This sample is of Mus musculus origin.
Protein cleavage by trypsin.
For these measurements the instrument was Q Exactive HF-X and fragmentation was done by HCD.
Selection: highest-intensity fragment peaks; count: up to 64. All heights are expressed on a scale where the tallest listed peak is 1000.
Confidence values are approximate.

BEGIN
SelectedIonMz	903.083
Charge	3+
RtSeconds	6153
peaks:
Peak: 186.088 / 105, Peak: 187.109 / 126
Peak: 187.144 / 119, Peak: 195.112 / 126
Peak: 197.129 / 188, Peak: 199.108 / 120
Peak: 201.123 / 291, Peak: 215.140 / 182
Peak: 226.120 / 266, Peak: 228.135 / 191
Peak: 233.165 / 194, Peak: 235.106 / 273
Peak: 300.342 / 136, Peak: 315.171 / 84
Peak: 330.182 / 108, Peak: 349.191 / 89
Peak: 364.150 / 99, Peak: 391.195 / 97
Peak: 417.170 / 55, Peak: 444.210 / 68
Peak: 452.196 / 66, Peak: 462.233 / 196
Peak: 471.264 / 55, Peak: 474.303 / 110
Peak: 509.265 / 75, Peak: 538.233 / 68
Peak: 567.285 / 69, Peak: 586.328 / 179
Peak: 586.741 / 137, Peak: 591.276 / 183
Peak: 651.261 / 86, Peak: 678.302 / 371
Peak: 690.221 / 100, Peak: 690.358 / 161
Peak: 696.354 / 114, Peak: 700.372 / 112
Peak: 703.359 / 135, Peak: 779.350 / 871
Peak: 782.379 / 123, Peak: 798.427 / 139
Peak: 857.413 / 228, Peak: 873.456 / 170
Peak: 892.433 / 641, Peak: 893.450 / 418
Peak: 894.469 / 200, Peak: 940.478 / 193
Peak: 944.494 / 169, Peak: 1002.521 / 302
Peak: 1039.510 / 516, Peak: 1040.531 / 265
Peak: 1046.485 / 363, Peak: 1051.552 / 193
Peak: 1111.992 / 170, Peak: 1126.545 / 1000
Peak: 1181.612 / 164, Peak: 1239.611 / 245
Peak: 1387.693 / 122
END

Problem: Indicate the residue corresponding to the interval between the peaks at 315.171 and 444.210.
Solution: Subtraction gives 129.039, which matches the residue mass of glutamate (E) (129.043).

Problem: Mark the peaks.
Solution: 391.195 is y3 +SER, 462.233 is y4 +A, 591.276 is y5 +E, 678.302 is y6 +S, 779.350 is y7 +T, 892.433 is y8 +I, 1039.510 is y9 +F, 1126.545 is y10 +S, 1239.611 is y11 +I, 315.171 is b3 +DAK, 444.210 is b4 +E, 452.196 is b8++, 364.150 is SEF internal

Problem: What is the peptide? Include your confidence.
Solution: DAKECVQECVSEFISFITSEASER [very high, 99%]

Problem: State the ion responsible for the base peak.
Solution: m/z 1126.545 is labelled y10, which refers to the last 10 residues (SFITSEASER), charge 1+.

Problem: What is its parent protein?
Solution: Nuclear transcription factor Y subunit beta (Nfyb, P63139), residues 81 to 104.